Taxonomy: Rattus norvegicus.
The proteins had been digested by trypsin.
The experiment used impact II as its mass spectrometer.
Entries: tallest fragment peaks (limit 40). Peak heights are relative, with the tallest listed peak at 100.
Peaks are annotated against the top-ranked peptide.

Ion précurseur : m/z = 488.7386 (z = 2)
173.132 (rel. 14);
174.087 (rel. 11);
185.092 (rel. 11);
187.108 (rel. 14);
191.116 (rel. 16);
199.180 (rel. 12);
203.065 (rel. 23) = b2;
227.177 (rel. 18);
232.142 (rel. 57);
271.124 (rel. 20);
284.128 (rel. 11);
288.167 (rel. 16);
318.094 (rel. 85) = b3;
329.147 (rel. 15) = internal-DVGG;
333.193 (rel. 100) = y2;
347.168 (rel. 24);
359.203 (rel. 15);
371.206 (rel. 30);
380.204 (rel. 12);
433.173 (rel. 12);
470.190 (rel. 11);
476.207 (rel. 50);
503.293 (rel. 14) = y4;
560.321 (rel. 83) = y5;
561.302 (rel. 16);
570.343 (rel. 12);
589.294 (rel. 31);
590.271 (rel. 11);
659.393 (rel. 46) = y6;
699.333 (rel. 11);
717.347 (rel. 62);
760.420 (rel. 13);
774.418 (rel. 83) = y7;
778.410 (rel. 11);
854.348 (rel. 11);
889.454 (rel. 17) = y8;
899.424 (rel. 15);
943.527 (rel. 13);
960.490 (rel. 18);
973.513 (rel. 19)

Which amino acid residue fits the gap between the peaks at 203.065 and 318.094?
The residue mass of aspartate (D) is 115.027, which matches the gap of 115.029.

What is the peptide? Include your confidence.
SDDVGGLWK, probability 0.99

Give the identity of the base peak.
The peak at m/z 333.193 is y2: the last 2 residues (WK), charge 1+.

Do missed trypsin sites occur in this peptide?
None were missed.

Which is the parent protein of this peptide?
Flavin-containing monooxygenase 3 (Fmo3, Q9EQ76), residues 34 to 42.